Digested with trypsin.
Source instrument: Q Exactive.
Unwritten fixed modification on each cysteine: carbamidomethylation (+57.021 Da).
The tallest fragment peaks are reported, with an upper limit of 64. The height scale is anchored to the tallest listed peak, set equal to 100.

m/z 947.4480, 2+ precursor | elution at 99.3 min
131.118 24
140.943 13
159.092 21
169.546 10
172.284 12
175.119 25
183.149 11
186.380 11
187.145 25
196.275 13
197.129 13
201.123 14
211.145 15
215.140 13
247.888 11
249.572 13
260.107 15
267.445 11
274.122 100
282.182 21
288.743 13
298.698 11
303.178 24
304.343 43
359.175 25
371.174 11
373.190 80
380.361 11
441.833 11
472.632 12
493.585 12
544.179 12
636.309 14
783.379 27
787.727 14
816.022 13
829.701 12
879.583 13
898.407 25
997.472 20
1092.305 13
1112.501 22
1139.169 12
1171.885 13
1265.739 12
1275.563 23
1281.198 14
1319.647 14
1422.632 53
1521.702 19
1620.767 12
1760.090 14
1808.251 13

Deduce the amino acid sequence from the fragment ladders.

A neutral mass of 1892.881 Da follows from the precursor at m/z 947.4480 with charge 2+.

y ions read from the C-terminal end; the starting point is water plus a proton (19.018):
y1 175.119: +156.101 = R
y2 303.178: +128.059 = Q
y? 636.309: +333.131 = a gap, perhaps F + W, or M(+15.99) + W
y? 783.379: +147.070 = F
y? 898.407: +115.028 = D
y? 997.472: +99.065 = V
y? 1112.501: +115.029 = D
y? 1275.563: +163.062 = Y
y? 1422.632: +147.069 = F
y? 1521.702: +99.070 = V
y? 1620.767: +99.065 = V
Last y ion to whole peptide (MH+): 273.12 = a gap, perhaps C(+57.02) + L/I, or S + W

b-ion ladder, read starting at the N-terminus, from a single proton (1.007):
b2 274.122: +273.115 = a gap, perhaps C(+57.02) + L/I, or S + W
b3 373.190: +99.068 = V

That gives {273.115}VVFYDVDF{333.131}QR; these steps do not settle the rest.

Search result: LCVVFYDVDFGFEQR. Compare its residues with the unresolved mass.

273.115 Da is LC[Carbamidomethyl], whose residues add up to 273.115.
333.131 Da is GFE, whose residues add up to 333.132.
Its calculated mass is 1892.877 Da, and the precursor gives 1892.881.

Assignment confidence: 99%
Peaks accounted for:
274.122 → b2+
373.190 → b3+
1422.632 → y11+
783.379 → y6+
175.119 → y1+
898.407 → y7+
359.175 → int CVV
303.178 → y2+
1275.563 → y10+
1112.501 → y9+
997.472 → y8+
1521.702 → y12+
260.107 → int CV
636.309 → y5+
1620.767 → y13+